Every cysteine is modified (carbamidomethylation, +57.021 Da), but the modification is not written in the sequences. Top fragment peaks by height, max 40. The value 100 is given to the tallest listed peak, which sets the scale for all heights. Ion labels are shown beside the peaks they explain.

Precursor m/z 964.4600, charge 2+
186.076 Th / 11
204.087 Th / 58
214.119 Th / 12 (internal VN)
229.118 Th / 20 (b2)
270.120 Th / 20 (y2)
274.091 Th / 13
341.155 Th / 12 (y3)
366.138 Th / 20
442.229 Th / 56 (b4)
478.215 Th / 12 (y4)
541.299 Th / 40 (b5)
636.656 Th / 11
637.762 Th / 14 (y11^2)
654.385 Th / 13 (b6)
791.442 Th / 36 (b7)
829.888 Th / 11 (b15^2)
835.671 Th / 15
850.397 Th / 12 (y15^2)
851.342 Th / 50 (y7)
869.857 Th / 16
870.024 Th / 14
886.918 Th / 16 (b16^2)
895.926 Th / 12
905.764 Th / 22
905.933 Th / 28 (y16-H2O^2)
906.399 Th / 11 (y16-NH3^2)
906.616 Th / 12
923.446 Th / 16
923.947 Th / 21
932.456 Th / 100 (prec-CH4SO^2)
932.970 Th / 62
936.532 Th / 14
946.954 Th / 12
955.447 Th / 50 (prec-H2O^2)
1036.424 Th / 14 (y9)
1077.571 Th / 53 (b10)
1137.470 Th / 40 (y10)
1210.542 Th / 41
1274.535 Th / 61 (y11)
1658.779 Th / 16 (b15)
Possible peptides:
  VEVNVIHTANPM[Oxidation]EHANH 99%
Mods: oxidation on M12; Calculated mass: 1926.9006 Da; Cleavages seen: 11 of 16; Taxon: Homo sapiens

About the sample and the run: Taxonomy: Homo sapiens. Sample details: material: exosomes (extracellular vesicles) from AML blasts; clinical group: acute myeloid leukemia; method: LC-MS/MS, Q Exactive. The experiment used HCD for fragmentation.